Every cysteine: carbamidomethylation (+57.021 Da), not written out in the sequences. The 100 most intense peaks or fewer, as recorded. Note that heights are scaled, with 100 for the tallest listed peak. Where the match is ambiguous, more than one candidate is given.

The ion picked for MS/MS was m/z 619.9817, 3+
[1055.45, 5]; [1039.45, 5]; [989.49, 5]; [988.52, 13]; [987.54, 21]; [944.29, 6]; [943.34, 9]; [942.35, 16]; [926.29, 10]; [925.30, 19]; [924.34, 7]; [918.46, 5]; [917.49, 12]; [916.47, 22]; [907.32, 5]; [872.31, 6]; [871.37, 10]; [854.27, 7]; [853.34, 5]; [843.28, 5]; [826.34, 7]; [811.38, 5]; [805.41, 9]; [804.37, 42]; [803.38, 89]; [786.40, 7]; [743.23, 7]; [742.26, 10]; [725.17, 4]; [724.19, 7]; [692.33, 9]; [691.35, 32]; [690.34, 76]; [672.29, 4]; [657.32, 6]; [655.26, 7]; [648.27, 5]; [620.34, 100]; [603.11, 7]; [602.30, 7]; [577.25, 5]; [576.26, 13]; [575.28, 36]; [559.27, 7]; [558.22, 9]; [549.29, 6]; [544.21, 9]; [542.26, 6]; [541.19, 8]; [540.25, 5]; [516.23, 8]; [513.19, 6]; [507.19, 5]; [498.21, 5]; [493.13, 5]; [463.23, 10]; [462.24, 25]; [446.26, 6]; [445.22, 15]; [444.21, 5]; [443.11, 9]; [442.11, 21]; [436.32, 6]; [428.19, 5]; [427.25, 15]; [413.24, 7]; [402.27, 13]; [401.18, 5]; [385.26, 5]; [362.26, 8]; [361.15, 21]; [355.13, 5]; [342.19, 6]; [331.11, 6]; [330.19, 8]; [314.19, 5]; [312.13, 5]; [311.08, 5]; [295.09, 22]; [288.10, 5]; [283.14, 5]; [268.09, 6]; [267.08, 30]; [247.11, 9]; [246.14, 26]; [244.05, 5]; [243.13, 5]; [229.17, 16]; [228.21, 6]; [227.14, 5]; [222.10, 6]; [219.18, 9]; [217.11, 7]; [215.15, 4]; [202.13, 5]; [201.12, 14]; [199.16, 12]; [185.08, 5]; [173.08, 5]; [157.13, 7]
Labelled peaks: 246.14 [y2], 267.08 [a2], 295.09 [b2], 361.15 [y3], 362.26 [y3 M+1], 402.27 [y7++], 442.11 [b3], 445.22 [y4-NH3], 446.26 [y4-NH3 M+1], 462.24 [y4], 463.23 [y4 M+1], 541.19 [b4], 558.22 [y5-NH3], 575.28 [y5], 576.26 [y5 M+1], 602.30 [y11++], 655.26 [b5], 672.29 [y6-H2O], 690.34 [y6], 691.35 [y6 M+1], 724.19 [b6-H2O], 725.17 [b6-H2O M+1], 742.26 [b6], 786.40 [y7-NH3], 803.38 [y7], 804.37 [y7 M+1], 853.34 [b7-H2O], 854.27 [b7-NH3], 871.37 [b7], 872.31 [b7 M+1], 916.47 [y8], 917.49 [y8 M+1], 924.34 [b8-H2O], 942.35 [b8], 943.34 [b8 M+1], 987.54 [y9], 988.52 [y9 M+1], 1055.45 [b9]
Shortlist:
1) MYFVNSEAILDITDVK	0.99
Modified residues: none
Precursor error: +0.1 ppm
Share of listed intensity explained: 57%
Bonds covered: 13 of 15
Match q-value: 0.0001
Protein: Titin (TTN, Q8WZ42)
Organism: Homo sapiens
Observed mass: 1856.923 Da
Order not shown by the fragments: M1-Y2, V15-K16

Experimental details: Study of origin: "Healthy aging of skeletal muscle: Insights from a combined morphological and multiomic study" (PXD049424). The sample material stems from Homo sapiens. Sample conditions: material: skeletal muscle biopsy; clinical group: healthy (no neuromuscular disorder); extract: whole tissue protein lysate, tryptic digest. The peptides result from digestion with trypsin. Setup: Orbitrap Fusion Lumos, HCD. Expect fragment mass errors of up to 0.5 m/z.